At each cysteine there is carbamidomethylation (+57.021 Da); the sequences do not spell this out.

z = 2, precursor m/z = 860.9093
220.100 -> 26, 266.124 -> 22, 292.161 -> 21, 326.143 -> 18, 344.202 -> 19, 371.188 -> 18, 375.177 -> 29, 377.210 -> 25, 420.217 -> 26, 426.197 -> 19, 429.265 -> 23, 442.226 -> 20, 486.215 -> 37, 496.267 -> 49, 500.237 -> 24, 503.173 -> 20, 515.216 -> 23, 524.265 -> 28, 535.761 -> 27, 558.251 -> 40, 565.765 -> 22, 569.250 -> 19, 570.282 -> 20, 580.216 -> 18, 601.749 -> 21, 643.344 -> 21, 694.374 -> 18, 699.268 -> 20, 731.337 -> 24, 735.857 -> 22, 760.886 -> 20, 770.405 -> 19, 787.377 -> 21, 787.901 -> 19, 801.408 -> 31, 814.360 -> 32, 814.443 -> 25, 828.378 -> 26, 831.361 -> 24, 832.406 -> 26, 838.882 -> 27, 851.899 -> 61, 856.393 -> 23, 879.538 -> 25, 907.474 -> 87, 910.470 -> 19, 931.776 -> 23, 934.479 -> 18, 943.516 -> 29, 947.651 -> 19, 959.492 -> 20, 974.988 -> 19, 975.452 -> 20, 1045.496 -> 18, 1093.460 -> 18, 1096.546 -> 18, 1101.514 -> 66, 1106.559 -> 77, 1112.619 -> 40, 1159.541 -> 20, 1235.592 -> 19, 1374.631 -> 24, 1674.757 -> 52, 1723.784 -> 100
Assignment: EDIQEAQPNLYSWK - 90%
Modified residues: none | Molecular formula: C77H113N19O26 | Calculated monoisotopic mass: 1719.8104 Da | Mass error: -3.7 ppm
Ions assigned: y3 = 420.217; b4 = 486.215; y13-H2O 2+ = 787.377; b7 = 814.360; precursor-H2O 2+ = 851.899; y7 = 907.474; y9 = 1106.559; y10 = 1235.592

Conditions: Source organism: Mus musculus. Sample details: material: sperm from caudal epididymis; time: 8 weeks old; multiplexed genotypes: Tmem232 knockout and wild type. Digestion protease: trypsin. Measured on timsTOF Pro. Where isotope peaks gave a fragment's charge, it was converted to its singly charged m/z.